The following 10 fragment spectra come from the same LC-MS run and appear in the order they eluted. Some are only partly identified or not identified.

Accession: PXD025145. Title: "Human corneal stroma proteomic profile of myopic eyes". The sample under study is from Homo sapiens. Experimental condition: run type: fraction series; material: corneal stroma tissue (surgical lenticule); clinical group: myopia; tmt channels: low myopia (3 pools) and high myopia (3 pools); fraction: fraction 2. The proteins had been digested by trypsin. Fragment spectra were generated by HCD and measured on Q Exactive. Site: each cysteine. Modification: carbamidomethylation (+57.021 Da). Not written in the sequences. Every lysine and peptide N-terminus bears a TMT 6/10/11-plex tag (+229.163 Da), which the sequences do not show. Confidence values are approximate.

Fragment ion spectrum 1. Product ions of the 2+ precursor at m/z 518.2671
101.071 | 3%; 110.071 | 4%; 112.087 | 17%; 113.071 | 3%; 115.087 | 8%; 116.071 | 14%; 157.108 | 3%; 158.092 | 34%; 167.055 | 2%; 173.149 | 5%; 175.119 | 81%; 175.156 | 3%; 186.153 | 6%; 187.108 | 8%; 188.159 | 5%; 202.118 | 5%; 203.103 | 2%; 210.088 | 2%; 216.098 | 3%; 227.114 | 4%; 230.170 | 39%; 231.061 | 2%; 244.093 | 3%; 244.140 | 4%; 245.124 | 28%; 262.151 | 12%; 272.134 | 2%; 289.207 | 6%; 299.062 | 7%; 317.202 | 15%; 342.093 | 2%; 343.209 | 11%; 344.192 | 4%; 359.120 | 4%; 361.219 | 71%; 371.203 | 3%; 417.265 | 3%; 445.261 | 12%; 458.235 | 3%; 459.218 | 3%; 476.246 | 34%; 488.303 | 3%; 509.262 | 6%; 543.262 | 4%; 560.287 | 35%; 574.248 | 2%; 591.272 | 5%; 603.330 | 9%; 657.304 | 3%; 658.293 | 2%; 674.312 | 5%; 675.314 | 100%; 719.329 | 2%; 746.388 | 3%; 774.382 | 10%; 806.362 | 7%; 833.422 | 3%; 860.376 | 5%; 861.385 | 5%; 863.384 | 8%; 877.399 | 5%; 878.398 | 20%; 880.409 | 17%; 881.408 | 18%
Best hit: SQDDVSR [firm]
Molecular formula: C38[13C]4H71N12[15N]O17 | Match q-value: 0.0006 | Order not shown by the fragments: none
Fragment ions: 675.314 is b4, 175.119 is y1, 361.219 is y3, 230.170 is tag ion, 560.287 is b3, 476.246 is y4, 158.092 is y1-17, 245.124 is y2-17, 112.087 is immonium R-17, 317.202 is b1, 262.151 is y2, 445.261 is b2, 343.209 is y3-18, 774.382 is b5, 187.108 is internal-VS, 289.207 is a1, 509.262 is p-18^2, 591.272 is y5, 359.120 is internal-QDD, 543.262 is b3-17, 244.140 is y2-18, 344.192 is y3-17, 216.098 is internal-QD-28, 417.265 is a2, 746.388 is a5, 657.304 is b4-18, 459.218 is y4-17, 157.108 is y1-18, 458.235 is y4-18, 101.071 is immonium Q, 244.093 is internal-QD, 658.293 is b4-17, 231.061 is internal-DD, 719.329 is y6, 574.248 is y5-17

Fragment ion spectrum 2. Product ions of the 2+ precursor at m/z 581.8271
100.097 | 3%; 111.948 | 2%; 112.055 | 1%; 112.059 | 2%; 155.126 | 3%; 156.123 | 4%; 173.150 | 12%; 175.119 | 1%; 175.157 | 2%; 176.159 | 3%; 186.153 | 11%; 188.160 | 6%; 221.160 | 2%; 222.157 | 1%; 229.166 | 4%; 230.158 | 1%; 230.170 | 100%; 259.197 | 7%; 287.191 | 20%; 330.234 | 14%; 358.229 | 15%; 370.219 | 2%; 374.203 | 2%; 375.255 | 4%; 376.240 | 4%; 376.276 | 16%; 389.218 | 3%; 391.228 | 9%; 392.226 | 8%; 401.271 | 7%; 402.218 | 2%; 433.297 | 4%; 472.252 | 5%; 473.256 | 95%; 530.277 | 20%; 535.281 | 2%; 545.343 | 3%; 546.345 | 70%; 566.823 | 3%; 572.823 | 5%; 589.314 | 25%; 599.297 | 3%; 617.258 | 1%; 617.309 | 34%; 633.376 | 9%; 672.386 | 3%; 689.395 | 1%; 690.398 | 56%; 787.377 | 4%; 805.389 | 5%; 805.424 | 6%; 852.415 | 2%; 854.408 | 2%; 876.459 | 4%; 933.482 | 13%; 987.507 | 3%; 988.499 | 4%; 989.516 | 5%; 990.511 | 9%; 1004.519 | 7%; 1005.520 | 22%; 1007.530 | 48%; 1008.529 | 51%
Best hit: none found

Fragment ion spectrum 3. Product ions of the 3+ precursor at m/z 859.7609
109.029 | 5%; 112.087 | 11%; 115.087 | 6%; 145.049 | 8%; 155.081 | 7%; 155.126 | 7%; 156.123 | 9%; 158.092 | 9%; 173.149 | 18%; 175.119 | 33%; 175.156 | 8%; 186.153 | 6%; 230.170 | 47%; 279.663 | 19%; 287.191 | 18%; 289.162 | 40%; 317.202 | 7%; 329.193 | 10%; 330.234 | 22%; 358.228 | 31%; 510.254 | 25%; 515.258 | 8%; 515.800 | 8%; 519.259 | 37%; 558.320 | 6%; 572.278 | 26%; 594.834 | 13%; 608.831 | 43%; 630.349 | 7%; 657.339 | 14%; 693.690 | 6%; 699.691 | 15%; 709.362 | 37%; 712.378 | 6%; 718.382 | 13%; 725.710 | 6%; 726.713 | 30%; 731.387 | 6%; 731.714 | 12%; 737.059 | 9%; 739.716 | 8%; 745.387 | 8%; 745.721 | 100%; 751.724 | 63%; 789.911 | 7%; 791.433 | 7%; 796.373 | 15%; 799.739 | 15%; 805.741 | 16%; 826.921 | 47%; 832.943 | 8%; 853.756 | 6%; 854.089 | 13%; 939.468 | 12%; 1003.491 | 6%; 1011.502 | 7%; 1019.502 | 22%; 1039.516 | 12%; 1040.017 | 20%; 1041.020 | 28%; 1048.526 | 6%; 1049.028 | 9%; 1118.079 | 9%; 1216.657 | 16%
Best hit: none found

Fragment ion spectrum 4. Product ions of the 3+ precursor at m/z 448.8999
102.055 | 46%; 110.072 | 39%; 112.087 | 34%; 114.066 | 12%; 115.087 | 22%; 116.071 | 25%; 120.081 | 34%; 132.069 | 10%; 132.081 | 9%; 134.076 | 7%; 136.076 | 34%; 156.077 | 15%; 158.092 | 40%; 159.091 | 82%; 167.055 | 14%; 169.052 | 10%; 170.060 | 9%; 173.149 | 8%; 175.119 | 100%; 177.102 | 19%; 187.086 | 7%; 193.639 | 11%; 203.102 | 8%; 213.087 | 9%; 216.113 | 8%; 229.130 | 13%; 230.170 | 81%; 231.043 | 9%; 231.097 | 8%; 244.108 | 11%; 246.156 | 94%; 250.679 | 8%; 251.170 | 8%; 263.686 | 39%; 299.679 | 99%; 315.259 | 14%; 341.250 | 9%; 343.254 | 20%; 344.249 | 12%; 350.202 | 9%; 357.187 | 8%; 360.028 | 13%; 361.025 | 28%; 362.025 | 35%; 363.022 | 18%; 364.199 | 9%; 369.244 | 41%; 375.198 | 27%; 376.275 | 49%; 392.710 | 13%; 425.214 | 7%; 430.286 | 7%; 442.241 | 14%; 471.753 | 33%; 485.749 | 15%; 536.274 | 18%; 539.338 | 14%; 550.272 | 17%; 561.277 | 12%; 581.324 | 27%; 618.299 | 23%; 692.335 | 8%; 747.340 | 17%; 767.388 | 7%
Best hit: RPDEGWEAR [firm]
Molecular formula: C55[13C]4H90N17[15N]O18 | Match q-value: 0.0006 | Order not shown by the fragments: P2-D3
Fragment ions: 175.119 is y1, 299.679 is b3^2, 246.156 is y2, 159.091 is immonium W, 230.170 is tag ion, 102.055 is immonium E, 158.092 is y1-17, 112.087 is immonium R-17, 375.198 is y3, 581.324 is b3-17, 618.299 is y5, 550.272 is b7^2, 747.340 is y6, 485.749 is b6^2, 229.130 is y2-17, 392.710 is b5^2, 561.277 is y4, 193.639 is b1^2, 244.108 is internal-GW, 213.087 is internal-PD, 364.199 is b4^2, 216.113 is internal-GW-28, 357.187 is y3-18, 767.388 is b5-17

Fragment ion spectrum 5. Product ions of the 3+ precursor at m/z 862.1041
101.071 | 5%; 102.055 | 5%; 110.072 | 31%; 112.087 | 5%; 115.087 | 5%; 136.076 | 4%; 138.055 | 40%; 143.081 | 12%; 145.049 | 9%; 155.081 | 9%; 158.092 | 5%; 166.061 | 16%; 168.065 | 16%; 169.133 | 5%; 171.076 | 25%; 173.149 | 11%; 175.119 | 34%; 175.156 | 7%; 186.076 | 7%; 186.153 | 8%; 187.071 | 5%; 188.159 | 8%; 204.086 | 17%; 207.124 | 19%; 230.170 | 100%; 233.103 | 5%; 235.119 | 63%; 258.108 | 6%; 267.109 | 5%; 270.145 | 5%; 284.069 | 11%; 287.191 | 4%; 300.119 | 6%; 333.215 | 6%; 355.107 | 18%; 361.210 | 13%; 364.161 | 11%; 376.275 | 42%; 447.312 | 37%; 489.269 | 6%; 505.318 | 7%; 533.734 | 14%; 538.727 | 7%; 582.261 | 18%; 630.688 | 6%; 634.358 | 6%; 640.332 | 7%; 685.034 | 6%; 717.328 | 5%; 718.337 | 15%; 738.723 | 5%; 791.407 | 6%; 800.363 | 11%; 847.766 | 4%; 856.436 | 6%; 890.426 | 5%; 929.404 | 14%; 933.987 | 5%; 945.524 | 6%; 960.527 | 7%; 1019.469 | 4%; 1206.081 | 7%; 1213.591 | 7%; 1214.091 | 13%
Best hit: MQNDTAENETTEKEEK [good]
Molecular formula: C98[13C]12H181N24[15N]3O41S | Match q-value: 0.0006 | Order not shown by the fragments: N3-D4, T5-A6, N8-K13
Fragment ions: 230.170 is tag ion, 376.275 is y1, 718.337 is b4, 361.210 is b1, 505.318 is y2, 489.269 is b2, 634.358 is y3, 333.215 is a1, 856.436 is p-17^3, 102.055 is immonium E, 890.426 is b6, 933.987 is y12^2, 101.071 is immonium Q, 1019.469 is b7

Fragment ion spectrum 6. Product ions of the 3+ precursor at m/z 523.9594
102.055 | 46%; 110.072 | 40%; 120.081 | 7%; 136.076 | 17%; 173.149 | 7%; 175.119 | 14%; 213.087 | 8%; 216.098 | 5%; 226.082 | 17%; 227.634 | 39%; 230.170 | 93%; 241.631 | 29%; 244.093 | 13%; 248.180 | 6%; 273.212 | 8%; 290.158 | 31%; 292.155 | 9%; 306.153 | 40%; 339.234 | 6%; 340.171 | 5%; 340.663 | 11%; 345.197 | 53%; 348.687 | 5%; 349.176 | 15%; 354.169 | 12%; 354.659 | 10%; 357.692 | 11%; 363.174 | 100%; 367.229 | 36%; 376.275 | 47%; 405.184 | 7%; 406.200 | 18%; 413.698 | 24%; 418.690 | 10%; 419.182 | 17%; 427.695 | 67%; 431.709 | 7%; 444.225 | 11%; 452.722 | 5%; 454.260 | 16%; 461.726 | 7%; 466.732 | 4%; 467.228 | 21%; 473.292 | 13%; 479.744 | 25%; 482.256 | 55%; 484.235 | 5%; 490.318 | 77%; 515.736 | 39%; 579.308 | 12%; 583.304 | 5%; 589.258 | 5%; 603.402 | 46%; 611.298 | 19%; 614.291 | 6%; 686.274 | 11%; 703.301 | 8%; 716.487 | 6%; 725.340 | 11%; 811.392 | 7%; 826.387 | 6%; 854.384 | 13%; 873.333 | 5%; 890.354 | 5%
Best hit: DHENELLNK [firm]
Molecular formula: C62[13C]8H114N16[15N]2O22 | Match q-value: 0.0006 | Order not shown by the fragments: none
Fragment ions: 363.174 is b4^2, 230.170 is tag ion, 490.318 is y2, 427.695 is b5^2, 482.256 is b2, 345.197 is b1, 376.275 is y1, 603.402 is y3, 102.055 is immonium E, 306.153 is b3^2, 110.072 is immonium H, 241.631 is b2^2, 611.298 is b3, 419.182 is b5-17^2, 226.082 is internal-EN-18, 454.260 is a2, 473.292 is y2-17, 854.384 is b5, 244.093 is internal-EN, 354.169 is b4-18^2, 725.340 is b4, 418.690 is b5-18^2, 354.659 is b4-17^2, 716.487 is y4, 826.387 is a5, 583.304 is a3, 484.235 is b6^2, 216.098 is internal-EN-28

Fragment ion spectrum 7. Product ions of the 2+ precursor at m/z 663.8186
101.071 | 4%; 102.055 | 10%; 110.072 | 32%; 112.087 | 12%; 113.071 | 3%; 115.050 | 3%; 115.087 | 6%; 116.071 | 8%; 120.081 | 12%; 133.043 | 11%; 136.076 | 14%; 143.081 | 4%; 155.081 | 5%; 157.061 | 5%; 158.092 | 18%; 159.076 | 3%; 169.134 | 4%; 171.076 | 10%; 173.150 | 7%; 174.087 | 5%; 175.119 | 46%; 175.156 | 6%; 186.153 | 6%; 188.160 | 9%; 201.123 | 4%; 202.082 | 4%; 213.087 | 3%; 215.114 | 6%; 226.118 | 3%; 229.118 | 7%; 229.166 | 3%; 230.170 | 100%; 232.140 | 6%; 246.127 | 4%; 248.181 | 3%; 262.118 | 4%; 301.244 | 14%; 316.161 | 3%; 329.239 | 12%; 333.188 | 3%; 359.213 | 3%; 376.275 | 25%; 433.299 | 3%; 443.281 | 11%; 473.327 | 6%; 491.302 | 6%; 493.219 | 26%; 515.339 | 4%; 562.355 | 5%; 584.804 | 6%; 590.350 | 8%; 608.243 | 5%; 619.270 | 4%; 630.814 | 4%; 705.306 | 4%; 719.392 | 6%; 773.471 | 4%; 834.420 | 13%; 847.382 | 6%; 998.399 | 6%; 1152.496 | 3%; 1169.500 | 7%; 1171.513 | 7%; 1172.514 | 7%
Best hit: VNFEDCTGR [firm]
Molecular formula: C52[13C]4H88N15[15N]O19S | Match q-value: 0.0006 | Order not shown by the fragments: none
Fragment ions: 230.170 is tag ion, 175.119 is y1, 493.219 is y4, 158.092 is y1-17, 301.244 is a1, 834.420 is b5, 329.239 is b1, 112.087 is immonium R-17, 120.081 is immonium F, 133.043 is immonium C(cam), 443.281 is b2, 102.055 is immonium E, 590.350 is b3, 215.114 is y2-17, 719.392 is b4, 998.399 is y8, 232.140 is y2, 608.243 is y5, 562.355 is a3, 316.161 is y3-17, 333.188 is y3

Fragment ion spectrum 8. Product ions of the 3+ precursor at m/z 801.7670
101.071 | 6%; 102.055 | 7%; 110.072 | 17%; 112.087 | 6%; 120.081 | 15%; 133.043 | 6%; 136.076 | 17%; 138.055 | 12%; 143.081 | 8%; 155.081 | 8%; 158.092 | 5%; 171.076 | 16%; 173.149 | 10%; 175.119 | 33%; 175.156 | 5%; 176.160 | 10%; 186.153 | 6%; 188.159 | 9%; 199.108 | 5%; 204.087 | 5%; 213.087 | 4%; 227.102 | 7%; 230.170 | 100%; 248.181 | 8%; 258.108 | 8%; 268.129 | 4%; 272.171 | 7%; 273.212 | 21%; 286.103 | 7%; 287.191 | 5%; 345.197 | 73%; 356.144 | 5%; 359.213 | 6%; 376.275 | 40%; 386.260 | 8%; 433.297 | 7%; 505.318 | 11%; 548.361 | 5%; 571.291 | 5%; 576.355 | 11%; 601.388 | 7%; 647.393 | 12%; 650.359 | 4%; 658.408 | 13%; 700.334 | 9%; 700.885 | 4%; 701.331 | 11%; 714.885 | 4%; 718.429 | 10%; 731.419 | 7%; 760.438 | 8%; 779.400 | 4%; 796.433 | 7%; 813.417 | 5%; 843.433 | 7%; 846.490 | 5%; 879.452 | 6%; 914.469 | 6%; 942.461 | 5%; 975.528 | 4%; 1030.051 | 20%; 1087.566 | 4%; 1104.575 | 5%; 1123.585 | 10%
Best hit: DPEEIEKEEQAAAEK [firm]
Molecular formula: C95[13C]12H174N21[15N]3O37 | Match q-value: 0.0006 | Order not shown by the fragments: P2-E3
Fragment ions: 230.170 is tag ion, 345.197 is b1, 376.275 is y1, 1030.051 is y14^2, 647.393 is y4, 505.318 is y2, 576.355 is y3, 718.429 is y5, 700.334 is b4, 843.433 is b10^2, 102.055 is immonium E, 731.419 is y9^2, 101.071 is immonium Q, 914.469 is b12^2, 571.291 is b3, 356.144 is internal-PEE, 813.417 is b5, 942.461 is b6, 1104.575 is y8, 846.490 is y6, 779.400 is b9^2, 650.359 is b7^2, 714.885 is b8^2, 975.528 is y7

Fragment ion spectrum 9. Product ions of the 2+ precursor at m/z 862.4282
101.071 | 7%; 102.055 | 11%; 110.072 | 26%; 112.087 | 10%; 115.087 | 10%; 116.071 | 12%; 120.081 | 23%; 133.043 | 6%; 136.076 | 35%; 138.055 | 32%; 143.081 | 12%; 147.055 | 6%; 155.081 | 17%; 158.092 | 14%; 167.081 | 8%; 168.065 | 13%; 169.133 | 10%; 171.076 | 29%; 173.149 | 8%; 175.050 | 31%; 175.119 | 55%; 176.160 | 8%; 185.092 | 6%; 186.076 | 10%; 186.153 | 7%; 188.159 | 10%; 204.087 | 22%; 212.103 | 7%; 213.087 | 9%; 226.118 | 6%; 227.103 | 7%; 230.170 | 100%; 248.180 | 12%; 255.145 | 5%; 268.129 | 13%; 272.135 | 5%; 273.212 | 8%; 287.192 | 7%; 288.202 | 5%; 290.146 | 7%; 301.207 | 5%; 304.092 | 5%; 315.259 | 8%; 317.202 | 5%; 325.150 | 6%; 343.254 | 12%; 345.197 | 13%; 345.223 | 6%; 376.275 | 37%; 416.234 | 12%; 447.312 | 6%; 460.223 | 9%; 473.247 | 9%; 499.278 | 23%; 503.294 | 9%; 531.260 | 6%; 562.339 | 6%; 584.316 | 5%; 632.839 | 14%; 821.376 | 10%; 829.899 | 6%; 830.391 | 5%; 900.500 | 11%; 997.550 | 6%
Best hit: none found

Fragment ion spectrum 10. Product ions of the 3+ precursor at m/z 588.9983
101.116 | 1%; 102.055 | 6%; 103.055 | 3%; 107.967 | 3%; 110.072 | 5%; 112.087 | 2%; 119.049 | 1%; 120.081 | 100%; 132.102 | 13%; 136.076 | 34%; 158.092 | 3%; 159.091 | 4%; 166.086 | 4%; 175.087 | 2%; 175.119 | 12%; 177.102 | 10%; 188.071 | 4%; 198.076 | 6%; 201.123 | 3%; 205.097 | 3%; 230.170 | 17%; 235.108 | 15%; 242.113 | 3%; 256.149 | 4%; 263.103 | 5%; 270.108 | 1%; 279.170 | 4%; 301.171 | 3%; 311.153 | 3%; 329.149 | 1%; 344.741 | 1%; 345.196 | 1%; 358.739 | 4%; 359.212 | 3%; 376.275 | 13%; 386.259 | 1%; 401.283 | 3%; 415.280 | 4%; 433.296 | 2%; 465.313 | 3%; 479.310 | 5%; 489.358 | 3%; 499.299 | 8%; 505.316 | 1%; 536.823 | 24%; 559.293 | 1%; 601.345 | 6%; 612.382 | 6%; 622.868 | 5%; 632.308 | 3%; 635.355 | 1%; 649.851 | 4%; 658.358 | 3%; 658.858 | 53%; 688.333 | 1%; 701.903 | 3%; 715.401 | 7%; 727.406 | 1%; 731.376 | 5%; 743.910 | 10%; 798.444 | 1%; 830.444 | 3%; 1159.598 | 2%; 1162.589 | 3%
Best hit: EKLQDEDLGFL [firm]
Molecular formula: C74[13C]8H131N15[15N]2O25 | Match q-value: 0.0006 | Order not shown by the fragments: none
Fragment ions: 120.081 is immonium F, 658.858 is b7^2, 536.823 is b5^2, 230.170 is tag ion, 132.102 is y1, 743.910 is b9^2, 177.102 is internal-GF-28, 715.401 is b8^2, 601.345 is b6^2, 102.055 is immonium E, 479.310 is b4^2, 358.739 is b2^2, 279.170 is y2, 649.851 is b7-18^2, 415.280 is b3^2, 205.097 is internal-GF, 359.212 is b1